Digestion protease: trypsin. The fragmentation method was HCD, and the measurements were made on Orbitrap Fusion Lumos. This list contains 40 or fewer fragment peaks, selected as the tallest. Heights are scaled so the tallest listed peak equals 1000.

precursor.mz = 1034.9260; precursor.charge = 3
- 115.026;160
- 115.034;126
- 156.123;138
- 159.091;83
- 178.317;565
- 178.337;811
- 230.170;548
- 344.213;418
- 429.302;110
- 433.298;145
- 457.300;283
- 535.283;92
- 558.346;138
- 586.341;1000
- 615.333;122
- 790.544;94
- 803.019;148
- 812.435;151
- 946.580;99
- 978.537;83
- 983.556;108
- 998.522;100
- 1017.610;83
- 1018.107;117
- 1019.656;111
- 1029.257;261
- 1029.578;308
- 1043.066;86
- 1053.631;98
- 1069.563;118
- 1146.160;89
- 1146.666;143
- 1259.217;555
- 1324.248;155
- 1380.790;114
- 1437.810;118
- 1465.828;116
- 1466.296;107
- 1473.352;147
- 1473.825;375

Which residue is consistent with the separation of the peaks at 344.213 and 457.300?
Observed difference: 113.087. Matching residue: leucine or isoleucine (L/I). Residue mass: 113.084.

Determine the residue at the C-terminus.
Lysine (K)

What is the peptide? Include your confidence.
1. [TMT6plex]-NLEPEWAAAASEVK[TMT6plex]EQTK[TMT6plex]GK[TMT6plex], probability 0.99

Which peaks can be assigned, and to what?
433.298  y2 +GK[TMT6plex]
790.544  y3 +K[TMT6plex]
1019.656  y5 +QT
803.019  y8²⁺ +VK[TMT6plex]E
946.580  y11²⁺ +ASE
1017.610  y13²⁺ +AA
1146.160  y15²⁺ +WA
1259.217  y17²⁺ +PE
344.213  b1 +[TMT6plex]-N
457.300  b2 +L
586.341  b3 +E
812.435  b5 +PE
998.522  b6 +W
1069.563  b7 +A
429.302  a2
558.346  a3
1029.257  prec-NH3³⁺
159.091  imm W
230.170  cleaved tag
1018.107  y13²⁺ isotope
1146.666  y15²⁺ isotope